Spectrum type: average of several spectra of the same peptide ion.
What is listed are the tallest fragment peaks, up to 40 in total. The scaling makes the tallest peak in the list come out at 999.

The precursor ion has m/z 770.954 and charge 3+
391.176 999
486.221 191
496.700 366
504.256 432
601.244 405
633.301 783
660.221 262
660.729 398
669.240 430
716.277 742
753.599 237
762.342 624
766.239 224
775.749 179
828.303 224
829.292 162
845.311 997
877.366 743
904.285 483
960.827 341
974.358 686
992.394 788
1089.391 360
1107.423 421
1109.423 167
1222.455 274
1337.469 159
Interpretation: KNNEDDEEDDDDDEEIEDK
Estimated confidence: 99%
Modifications: none
Cleavages seen: 13 of 18
Interpreted peaks:
391.176 999 y3
486.221 191 b4
496.700 366 y8²⁺
504.256 432 y4
601.244 405 b5
633.301 783 y5
660.221 262 b11²⁺
660.729 398 y11-NH3²⁺
669.240 430 y11²⁺
716.277 742 b6
753.599 237 unassigned
762.342 624 y6
766.239 224 b13-H2O²⁺
775.749 179 unassigned
828.303 224 unassigned
829.292 162 unassigned
845.311 997 b7
877.366 743 y7
904.285 483 b15²⁺
960.827 341 b16²⁺
974.358 686 b8
992.394 788 y8
1089.391 360 b9
1107.423 421 y9
1109.423 167 unassigned
1222.455 274 y10
1337.469 159 y11

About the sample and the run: The sample analysed here came from Zea mays. Fragmentation | CID.